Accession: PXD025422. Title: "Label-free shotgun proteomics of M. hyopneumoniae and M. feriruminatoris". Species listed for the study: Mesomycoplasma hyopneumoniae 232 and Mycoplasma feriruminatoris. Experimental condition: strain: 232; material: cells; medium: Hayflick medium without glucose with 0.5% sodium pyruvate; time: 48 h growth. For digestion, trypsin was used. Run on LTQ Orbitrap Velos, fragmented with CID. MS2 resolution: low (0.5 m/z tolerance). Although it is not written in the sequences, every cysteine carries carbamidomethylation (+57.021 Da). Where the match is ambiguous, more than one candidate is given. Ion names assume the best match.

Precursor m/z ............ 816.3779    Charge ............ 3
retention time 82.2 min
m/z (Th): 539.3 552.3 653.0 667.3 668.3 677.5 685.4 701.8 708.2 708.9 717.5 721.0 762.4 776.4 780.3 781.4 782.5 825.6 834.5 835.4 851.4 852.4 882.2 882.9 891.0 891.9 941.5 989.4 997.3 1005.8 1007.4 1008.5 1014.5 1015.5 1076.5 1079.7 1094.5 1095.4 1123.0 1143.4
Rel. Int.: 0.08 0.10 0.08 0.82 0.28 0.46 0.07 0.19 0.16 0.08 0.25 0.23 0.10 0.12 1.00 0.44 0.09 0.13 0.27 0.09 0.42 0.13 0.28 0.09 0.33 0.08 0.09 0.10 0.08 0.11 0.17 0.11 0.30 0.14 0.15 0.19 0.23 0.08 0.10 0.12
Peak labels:
552.3,y5+
667.3,y6+ +N[Deamidated]
780.3,y7+ +L
851.4,y8+ +A
1014.5,y9+ +Y
1143.4,y10+ +E
677.5,y12++ +PL
721.0,y13++ +S
1007.4,b8+
1094.5,b9+ +S
653.0,b11++ +PL
717.5,b12++ +E
834.5,b14++ +YA
891.0,b15++ +L
1005.8,b17++ +N[Deamidated]N
1123.0,b19++ +FS
989.4,b8-H2O+
1076.5,b9-H2O+
668.3,y6+ 13C
781.4,y7+ 13C
852.4,y8+ 13C
1008.5,b8+ 13C
1015.5,y9+ 13C
1095.4,b9+ 13C
Best candidate: NDYYHQSVSPLEYALN[Deamidated]NFSGK [0.75]; else NDYYHQSVSPLEYALNN[Deamidated]FSGK [0.25]
From protein: ribonucleoside-diphosphate reductase (nrdF, Q601P5)